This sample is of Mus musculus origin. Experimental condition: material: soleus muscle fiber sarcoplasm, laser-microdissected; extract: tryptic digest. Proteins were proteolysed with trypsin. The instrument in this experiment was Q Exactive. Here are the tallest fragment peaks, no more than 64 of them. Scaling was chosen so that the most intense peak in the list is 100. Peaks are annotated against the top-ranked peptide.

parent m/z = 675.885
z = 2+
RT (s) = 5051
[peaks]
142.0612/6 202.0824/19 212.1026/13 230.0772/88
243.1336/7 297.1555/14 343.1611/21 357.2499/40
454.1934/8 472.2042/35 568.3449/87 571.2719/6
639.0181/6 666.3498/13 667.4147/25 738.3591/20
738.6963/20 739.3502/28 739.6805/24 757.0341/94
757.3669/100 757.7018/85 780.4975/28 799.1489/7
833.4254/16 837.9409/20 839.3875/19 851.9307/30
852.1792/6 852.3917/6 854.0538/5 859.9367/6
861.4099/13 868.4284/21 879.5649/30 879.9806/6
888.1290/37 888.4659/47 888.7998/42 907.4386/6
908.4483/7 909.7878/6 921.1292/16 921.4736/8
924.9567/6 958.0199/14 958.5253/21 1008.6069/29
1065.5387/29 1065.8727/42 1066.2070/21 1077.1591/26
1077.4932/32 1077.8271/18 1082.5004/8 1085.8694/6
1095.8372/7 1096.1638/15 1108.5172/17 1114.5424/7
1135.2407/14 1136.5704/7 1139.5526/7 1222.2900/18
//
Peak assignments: y3 +PIK 357.25; y5 +PN 568.34; y6 +V 667.41; y7 +I 780.50; y8 +V 879.56; y9 +E 1008.61; b2 +[Carbamidomethyl]-DG 230.08; b3 +L 343.16; b4 +E 472.20; b5 +V 571.27; b4-H2O 454.19; b6-H2O 666.35; a2 202.08
Proposed sequence: [Carbamidomethyl]-DGLEVIVPNPIK
Match confidence: 0.45
Lower-ranked matches: D[Carbamidomethyl]GLEVIVPNPIK, 0.20; something unlisted, 0.35
Same sequence; the site is what is uncertain.